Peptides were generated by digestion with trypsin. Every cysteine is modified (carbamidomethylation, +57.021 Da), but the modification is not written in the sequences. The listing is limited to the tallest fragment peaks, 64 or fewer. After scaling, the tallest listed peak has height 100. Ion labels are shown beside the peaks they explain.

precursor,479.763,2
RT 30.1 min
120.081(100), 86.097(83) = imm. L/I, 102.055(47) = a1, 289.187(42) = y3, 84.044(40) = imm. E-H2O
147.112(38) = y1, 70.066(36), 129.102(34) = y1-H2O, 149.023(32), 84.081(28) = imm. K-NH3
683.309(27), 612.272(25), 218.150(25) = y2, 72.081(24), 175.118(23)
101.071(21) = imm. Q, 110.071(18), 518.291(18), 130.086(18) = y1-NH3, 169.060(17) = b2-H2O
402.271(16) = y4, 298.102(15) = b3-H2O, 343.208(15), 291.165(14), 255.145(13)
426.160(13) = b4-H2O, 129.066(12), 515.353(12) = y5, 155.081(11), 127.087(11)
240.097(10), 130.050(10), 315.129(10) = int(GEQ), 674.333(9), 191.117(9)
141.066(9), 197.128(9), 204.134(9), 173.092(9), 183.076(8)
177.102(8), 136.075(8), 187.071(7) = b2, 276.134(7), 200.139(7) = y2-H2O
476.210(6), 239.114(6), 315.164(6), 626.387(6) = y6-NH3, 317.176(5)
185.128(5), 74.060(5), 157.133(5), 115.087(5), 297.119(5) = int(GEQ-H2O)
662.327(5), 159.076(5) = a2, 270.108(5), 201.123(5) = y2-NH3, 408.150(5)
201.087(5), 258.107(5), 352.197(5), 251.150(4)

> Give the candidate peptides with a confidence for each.
EGEQLIAAK (0.99)

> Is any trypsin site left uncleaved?
Count: 0.